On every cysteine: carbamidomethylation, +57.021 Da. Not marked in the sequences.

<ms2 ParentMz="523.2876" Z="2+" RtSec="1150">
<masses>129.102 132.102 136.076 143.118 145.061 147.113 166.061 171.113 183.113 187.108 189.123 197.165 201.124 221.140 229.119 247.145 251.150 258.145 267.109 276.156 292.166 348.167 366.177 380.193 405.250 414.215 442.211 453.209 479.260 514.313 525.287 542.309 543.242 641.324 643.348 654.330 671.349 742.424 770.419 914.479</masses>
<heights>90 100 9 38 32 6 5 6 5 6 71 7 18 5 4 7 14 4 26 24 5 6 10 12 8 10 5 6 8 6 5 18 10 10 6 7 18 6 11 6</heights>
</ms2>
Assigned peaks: 132.102 is y1 | 136.076 is imm. Y | 145.061 is internal SG | 171.113 is y2-H2O | 187.108 is internal VS | 189.123 is y2 | 201.124 is internal EV-CO | 229.119 is internal EV | 251.150 is internal IH | 258.145 is y3-H2O | 267.109 is internal HE | 276.156 is y3 | 292.166 is b2 | 348.167 is internal HEV-H2O | 366.177 is internal HEV | 380.193 is internal IHE | 405.250 is b3 | 414.215 is internal YIH | 453.209 is internal HEVS | 479.260 is internal IHEV | 514.313 is a4 | 525.287 is b4-NH3 | 542.309 is b4 | 641.324 is y6 | 654.330 is b5-NH3 | 671.349 is b5 | 742.424 is a6 | 770.419 is b6 | 914.479 is b8
Best match: KYIHEVSGL
Probability: 99%
Mods: none
Molecular formula: C48H76N12O14
Calculated monoisotopic mass: 1044.5604 Da
Matched intensity: 72%
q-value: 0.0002
Neutral mass: 1044.561 Da
Order not fixed by the main ion series: K1-Y2

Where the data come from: The enzyme used for digestion was trypsin. Spectra were recorded on Q Exactive HF using HCD fragmentation.